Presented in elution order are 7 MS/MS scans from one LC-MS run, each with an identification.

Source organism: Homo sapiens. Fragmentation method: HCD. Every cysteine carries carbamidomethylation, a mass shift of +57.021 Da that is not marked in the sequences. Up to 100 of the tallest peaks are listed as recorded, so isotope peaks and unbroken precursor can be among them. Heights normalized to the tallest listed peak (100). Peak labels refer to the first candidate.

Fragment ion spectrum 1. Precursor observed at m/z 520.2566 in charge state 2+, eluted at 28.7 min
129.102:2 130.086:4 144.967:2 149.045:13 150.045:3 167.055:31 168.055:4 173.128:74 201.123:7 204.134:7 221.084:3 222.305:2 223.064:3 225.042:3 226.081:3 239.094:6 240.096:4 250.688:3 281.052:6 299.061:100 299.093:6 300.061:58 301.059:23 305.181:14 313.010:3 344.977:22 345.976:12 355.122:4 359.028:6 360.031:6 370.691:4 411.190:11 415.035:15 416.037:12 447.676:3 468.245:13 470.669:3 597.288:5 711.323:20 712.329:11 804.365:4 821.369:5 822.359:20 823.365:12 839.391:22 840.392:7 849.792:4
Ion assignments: [(173.128, "a2"), (839.391, "y7"), (822.359, "y7-NH3"), (711.323, "y6"), (305.181, "y3"), (468.245, "y4"), (823.365, "y7-NH3 M+1"), (712.329, "y6 M+1"), (411.190, "y7-H2O(2+)"), (204.134, "y2"), (840.392, "y7 M+1"), (201.123, "b2"), (597.288, "y5"), (130.086, "y1-NH3"), (129.102, "y1-H2O")]
Potential peptides:
1. SLQNEYTGK [confident, 99%]
Protein's organism: Homo sapiens
Residues the ladder does not order: S1-L2, G8-K9

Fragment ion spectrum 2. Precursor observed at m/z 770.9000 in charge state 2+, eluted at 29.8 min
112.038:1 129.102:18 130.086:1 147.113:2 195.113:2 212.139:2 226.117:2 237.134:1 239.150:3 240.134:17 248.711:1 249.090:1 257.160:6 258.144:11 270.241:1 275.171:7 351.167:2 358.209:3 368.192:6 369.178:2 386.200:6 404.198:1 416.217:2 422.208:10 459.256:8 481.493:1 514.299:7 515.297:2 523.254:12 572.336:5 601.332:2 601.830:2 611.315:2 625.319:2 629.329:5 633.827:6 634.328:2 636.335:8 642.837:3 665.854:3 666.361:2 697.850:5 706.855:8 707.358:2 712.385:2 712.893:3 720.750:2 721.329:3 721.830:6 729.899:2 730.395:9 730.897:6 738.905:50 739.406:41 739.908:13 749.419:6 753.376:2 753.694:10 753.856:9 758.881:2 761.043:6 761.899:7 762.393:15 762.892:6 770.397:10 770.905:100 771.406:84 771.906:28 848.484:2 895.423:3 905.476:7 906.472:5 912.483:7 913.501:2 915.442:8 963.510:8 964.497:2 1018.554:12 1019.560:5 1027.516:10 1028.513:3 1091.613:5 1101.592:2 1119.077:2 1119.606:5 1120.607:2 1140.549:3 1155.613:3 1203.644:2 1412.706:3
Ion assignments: [(770.905, "precursor(2+)"), (771.406, "precursor(2+) M+1"), (738.905, "precursor-CH4SO(2+)"), (739.406, "precursor-CH4SO(2+) M+1"), (771.906, "precursor(2+) M+2"), (129.102, "y1-H2O"), (240.134, "b2-H2O"), (762.393, "precursor-NH3(2+)"), (739.908, "precursor-CH4SO(2+) M+2"), (1018.554, "b8"), (523.254, "y4"), (258.144, "b2"), (1027.516, "y8"), (422.208, "y3"), (636.335, "y5"), (459.256, "y4-CH4SO"), (963.510, "y8-CH4SO"), (706.855, "y11(2+)"), (912.483, "y7"), (514.299, "b4"), (275.171, "y2"), (761.899, "precursor-H2O(2+)"), (905.476, "b7"), (762.892, "precursor-NH3(2+) M+1"), (386.200, "b3"), (368.192, "b3-H2O"), (749.419, "y6"), (257.160, "y2-H2O"), (633.827, "b10(2+)"), (1091.613, "a9"), (1019.560, "b8 M+1"), (572.336, "y5-CH4SO"), (629.329, "b5"), (906.472, "b7 M+1"), (697.850, "b11(2+)"), (1119.606, "b9"), (1028.513, "y8 M+1"), (358.209, "a3"), (1412.706, "y11"), (1155.613, "y9"), (369.178, "b3-NH3"), (601.332, "a5"), (1120.607, "b9 M+1"), (848.484, "y7-CH4SO"), (634.328, "b10(2+) M+1"), (1101.592, "b9-H2O"), (611.315, "b5-H2O"), (707.358, "y11(2+) M+1"), (147.113, "y1"), (625.319, "b10-NH3(2+)"), (130.086, "y1-NH3"), (404.198, "y3-H2O"), (249.090, "internal TM[Oxidation]")]
Potential peptides:
1. KEQKDYLLTM[Oxidation]QK [fairly confident, 90%]
Protein's organism: Homo sapiens
Residues the ladder does not order: none

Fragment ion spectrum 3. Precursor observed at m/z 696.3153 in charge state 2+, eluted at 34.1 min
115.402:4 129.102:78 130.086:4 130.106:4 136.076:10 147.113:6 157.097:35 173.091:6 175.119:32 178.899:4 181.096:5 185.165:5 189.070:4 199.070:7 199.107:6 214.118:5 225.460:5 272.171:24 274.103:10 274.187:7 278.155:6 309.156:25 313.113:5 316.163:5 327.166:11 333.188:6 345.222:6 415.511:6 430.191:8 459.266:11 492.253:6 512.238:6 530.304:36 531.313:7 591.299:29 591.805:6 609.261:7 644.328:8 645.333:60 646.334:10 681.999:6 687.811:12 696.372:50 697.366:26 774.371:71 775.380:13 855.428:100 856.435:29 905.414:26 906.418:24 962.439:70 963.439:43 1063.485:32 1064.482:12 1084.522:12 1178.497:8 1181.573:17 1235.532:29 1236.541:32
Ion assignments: [(129.102, "a2"), (774.371, "y7"), (962.439, "y9"), (645.333, "y6"), (963.439, "y9 M+1"), (530.304, "y5"), (157.097, "b2"), (1236.541, "y12 M+1"), (1063.485, "y10"), (175.119, "y1"), (1235.532, "y12"), (905.414, "y8"), (906.418, "y8 M+1"), (775.380, "y7 M+1"), (1064.482, "y10 M+1"), (687.811, "precursor-NH3(2+)"), (459.266, "y4"), (646.334, "y6 M+1"), (274.103, "internal GDT"), (1178.497, "y11"), (430.191, "b5"), (274.187, "y2"), (609.261, "y12-H2O(2+)"), (345.222, "y3"), (214.118, "b3"), (189.070, "internal GM"), (130.106, "a2 M+1")]
Potential peptides:
1. GVGDTGMEDANAVR [confident, 99%]
Protein's organism: Homo sapiens
Residues the ladder does not order: G1-V2

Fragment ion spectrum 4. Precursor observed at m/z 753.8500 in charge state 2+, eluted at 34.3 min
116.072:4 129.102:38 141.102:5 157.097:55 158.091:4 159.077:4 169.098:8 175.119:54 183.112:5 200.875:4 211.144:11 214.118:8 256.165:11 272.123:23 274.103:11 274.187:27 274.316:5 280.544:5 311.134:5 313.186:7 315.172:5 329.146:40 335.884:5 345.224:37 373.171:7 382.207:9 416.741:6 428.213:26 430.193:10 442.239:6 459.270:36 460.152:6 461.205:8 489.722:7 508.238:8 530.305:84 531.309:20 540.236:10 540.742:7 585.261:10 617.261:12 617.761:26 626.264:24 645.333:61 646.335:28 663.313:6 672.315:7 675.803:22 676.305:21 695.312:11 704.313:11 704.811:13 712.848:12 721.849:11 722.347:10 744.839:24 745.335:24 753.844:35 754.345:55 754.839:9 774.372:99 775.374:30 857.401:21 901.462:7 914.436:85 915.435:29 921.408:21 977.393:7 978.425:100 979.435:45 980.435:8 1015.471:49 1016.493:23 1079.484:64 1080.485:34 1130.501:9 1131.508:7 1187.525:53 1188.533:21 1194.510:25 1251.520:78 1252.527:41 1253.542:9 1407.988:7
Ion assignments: [(978.425, "y9"), (774.372, "y7"), (914.436, "y9-CH4SO"), (530.305, "y5"), (1251.520, "y12"), (1079.484, "y10"), (645.333, "y6"), (157.097, "b2"), (754.345, "precursor(2+) M+1"), (175.119, "y1"), (1187.525, "y12-CH4SO"), (979.435, "y9 M+1"), (1252.527, "y12 M+1"), (329.146, "internal GVGD"), (129.102, "a2"), (345.224, "y3"), (459.270, "y4"), (753.844, "precursor(2+)"), (1080.485, "y10 M+1"), (775.374, "y7 M+1"), (915.435, "y9-CH4SO M+1"), (646.335, "y6 M+1"), (274.187, "y2"), (428.213, "b5"), (617.761, "y12-NH3(2+)"), (1194.510, "y11"), (745.335, "precursor-NH3(2+)"), (626.264, "y12(2+)"), (744.839, "precursor-H2O(2+)"), (272.123, "internal VGD"), (675.803, "y13(2+)"), (921.408, "y8"), (1188.533, "y12-CH4SO M+1"), (676.305, "y13(2+) M+1"), (531.309, "y5 M+1"), (704.811, "y14(2+) M+1"), (617.261, "y12-H2O(2+)"), (274.103, "internal GDT"), (256.165, "b3"), (695.312, "y14-H2O(2+)"), (721.849, "precursor-CH4SO(2+)"), (704.313, "y14(2+)"), (722.347, "precursor-CH4SO(2+) M+1"), (540.236, "y10(2+)"), (1130.501, "y11-CH4SO"), (980.435, "y9 M+2"), (461.205, "y8(2+)"), (214.118, "internal GVG"), (977.393, "b10"), (540.742, "y10(2+) M+1"), (313.186, "b4"), (1131.508, "y11-CH4SO M+1"), (672.315, "y14-CH4SO(2+)"), (373.171, "internal VGDT"), (489.722, "y9(2+)"), (442.239, "y4-NH3"), (159.077, "internal TG"), (158.091, "y1-NH3")]
Potential peptides:
1. VGVGDTGM[Oxidation]EDANAVR [fairly confident, 90%]
Protein's organism: Homo sapiens
Residues the ladder does not order: none

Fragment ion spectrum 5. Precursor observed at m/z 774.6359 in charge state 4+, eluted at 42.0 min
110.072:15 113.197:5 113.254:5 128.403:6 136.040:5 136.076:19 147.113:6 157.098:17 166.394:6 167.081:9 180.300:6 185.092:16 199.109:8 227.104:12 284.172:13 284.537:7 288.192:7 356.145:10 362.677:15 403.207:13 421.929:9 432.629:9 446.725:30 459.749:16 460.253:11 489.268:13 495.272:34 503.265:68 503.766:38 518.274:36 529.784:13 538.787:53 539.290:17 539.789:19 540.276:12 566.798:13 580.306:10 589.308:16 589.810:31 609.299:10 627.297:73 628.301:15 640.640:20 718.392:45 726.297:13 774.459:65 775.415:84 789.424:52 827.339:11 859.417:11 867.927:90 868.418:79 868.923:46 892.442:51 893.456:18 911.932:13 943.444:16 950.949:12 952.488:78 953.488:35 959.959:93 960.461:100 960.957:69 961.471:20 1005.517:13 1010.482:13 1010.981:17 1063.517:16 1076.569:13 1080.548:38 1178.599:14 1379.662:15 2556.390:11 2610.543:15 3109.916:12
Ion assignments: [(960.461, "y17(2+) M+1"), (959.959, "y17(2+)"), (867.927, "y15(2+)"), (952.488, "y8"), (627.297, "b6"), (960.957, "y17(2+) M+2"), (503.265, "b10(2+)"), (538.787, "b11(2+)"), (789.424, "y7"), (892.442, "b9"), (718.392, "y6"), (503.766, "b10(2+) M+1"), (1080.548, "y9"), (518.274, "y4"), (953.488, "y8 M+1"), (446.725, "b9(2+)"), (136.076, "immonium Y"), (539.789, "b11(2+) M+2"), (1010.981, "y18(2+) M+1"), (157.098, "a2"), (539.290, "b11(2+) M+1"), (1063.517, "y9-NH3"), (185.092, "b2"), (589.308, "b12(2+)"), (362.677, "b7(2+)"), (110.072, "immonium H"), (628.301, "b6 M+1"), (284.172, "y2"), (529.784, "b11-H2O(2+)"), (403.207, "internal HAPP"), (1076.569, "b11"), (1010.482, "y18(2+)"), (1005.517, "b10"), (950.949, "y17-H2O(2+)"), (227.104, "internal PE"), (859.417, "y15-NH3(2+)"), (356.145, "internal PEE"), (580.306, "b12-H2O(2+)"), (609.299, "b6-H2O"), (167.081, "b2-H2O"), (199.109, "internal TP"), (147.113, "y1")]
Potential peptides:
1. SPPHHAPPALATPSPEEGEIQYASLSFHK [confident, 99%]
Protein's organism: Homo sapiens
Residues the ladder does not order: S1-P2, P3-A6, P8-A9, P13-S14, P15-I20, S24-L25, S26-F27

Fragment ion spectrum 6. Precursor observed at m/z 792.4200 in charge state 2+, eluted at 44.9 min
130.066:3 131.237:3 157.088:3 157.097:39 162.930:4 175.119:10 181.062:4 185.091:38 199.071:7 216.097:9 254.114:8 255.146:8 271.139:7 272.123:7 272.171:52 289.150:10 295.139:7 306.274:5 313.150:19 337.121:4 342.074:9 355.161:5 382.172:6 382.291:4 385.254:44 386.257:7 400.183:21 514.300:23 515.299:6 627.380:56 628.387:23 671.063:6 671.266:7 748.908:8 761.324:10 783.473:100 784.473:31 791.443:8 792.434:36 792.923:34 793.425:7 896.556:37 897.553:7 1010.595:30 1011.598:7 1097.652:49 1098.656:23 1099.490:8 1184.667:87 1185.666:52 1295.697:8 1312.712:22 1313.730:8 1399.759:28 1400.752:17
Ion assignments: [(783.473, "y7"), (1184.667, "y11"), (627.380, "y5"), (272.171, "y2"), (1185.666, "y11 M+1"), (385.254, "y3"), (157.097, "a2"), (185.091, "b2"), (896.556, "y8"), (784.473, "y7 M+1"), (1010.595, "y9"), (1399.759, "y13"), (628.387, "y5 M+1"), (514.300, "y4"), (1312.712, "y12"), (400.183, "b4"), (313.150, "internal PSQ"), (1400.752, "y13 M+1"), (175.119, "y1"), (216.097, "internal SQ"), (254.114, "b3-H2O"), (255.146, "y2-NH3"), (1295.697, "y12-NH3"), (748.908, "y14(2+)"), (272.123, "b3"), (386.257, "y3 M+1"), (897.553, "y8 M+1"), (1011.598, "y9 M+1"), (295.139, "internal PSQ-H2O"), (671.266, "b7-NH3"), (515.299, "y4 M+1"), (382.172, "b4-H2O")]
Potential peptides:
1. SPSQSSNLGVLELPR [confident, 99%]
Protein's organism: Homo sapiens
Residues the ladder does not order: G9-V10

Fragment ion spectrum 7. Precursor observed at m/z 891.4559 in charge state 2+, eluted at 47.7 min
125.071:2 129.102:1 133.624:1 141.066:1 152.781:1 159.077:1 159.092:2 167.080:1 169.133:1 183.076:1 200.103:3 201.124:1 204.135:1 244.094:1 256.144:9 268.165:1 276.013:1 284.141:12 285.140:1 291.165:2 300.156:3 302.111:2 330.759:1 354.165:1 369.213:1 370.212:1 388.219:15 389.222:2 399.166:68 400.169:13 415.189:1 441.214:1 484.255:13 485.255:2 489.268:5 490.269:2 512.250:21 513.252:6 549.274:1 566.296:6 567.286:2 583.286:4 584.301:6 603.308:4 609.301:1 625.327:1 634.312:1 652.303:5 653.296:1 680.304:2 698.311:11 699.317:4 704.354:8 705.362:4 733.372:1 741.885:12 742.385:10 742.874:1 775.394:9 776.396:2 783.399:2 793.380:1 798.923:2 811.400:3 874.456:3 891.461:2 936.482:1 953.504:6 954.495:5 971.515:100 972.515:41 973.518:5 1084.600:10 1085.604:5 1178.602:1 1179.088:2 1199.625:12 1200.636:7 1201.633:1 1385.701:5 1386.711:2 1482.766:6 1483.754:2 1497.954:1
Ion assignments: [(971.515, "y10"), (399.166, "internal PWD"), (972.515, "y10 M+1"), (512.250, "internal DIPW"), (388.219, "y4"), (400.169, "internal PWD M+1"), (1199.625, "y12"), (284.141, "internal PW"), (741.885, "y14(2+)"), (698.311, "b6"), (742.385, "y14(2+) M+1"), (1084.600, "y11"), (256.144, "internal PW-CO"), (775.394, "y8"), (704.354, "y7"), (1200.636, "y12 M+1"), (953.504, "y10-H2O"), (584.301, "internal PVATNT"), (513.252, "internal DIPW M+1"), (1482.766, "y14"), (1085.604, "y11 M+1"), (954.495, "y10-NH3"), (489.268, "y5"), (973.518, "y10 M+2"), (1385.701, "y13"), (583.286, "b5"), (603.308, "y6"), (699.317, "b6 M+1"), (705.362, "y7 M+1"), (874.456, "y9"), (300.156, "b3"), (811.400, "b7"), (783.399, "a7"), (891.461, "precursor(2+)"), (776.396, "y8 M+1"), (1386.711, "y13 M+1"), (302.111, "internal WD"), (291.165, "y3"), (159.092, "immonium W"), (680.304, "b6-H2O"), (389.222, "y4 M+1"), (490.269, "y5 M+1"), (793.380, "b7-H2O"), (204.135, "y2"), (370.212, "y4-H2O"), (1201.633, "y12 M+2"), (268.165, "internal PVA"), (609.301, "internal PWDIP"), (733.372, "y14-NH3(2+)"), (369.213, "internal PVAT"), (129.102, "y1-H2O"), (159.077, "a2")]
Potential peptides:
1. ADIPWDIPVATNTPSGK [confident, 99%]
Protein's organism: Homo sapiens
Residues the ladder does not order: A1-I3, G16-K17